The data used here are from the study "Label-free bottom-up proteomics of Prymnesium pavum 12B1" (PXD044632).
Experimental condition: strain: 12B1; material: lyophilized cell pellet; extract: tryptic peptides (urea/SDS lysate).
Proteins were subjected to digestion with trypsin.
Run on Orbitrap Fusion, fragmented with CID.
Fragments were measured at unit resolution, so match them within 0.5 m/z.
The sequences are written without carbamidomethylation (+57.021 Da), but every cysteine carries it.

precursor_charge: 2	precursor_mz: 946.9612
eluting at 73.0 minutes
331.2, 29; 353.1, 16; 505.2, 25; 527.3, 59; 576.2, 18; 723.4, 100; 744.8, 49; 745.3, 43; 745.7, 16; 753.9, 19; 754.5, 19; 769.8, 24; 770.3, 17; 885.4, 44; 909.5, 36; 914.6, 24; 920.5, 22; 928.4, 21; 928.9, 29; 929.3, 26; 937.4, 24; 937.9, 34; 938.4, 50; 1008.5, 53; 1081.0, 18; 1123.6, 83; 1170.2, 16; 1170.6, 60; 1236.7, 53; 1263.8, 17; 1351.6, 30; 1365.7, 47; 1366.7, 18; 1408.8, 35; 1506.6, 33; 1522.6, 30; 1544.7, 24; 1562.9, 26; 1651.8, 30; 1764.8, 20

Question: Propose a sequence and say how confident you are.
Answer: KLENGDIDVADFASSPSK [almost certain]

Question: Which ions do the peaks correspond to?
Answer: 331.2 y(3), 353.1 b(3)-H2O, 505.2 y(5), 576.2 y(6), 723.4 y(7), 770.3 b(7), 885.4 b(8), 909.5 y(9), 938.4 prec-H2O++, 1008.5 y(10), 1123.6 y(11), 1170.6 b(11), 1236.7 y(12), 1351.6 y(13), 1408.8 y(14), 1522.6 y(15), 1544.7 b(15)-H2O, 1562.9 b(15), 1651.8 y(16), 1764.8 y(17)

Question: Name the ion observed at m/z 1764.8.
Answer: The peak at m/z 1764.8 is assigned to y(17), which represents the last 17 residues (LENGDIDVADFASSPSK), charge 1+.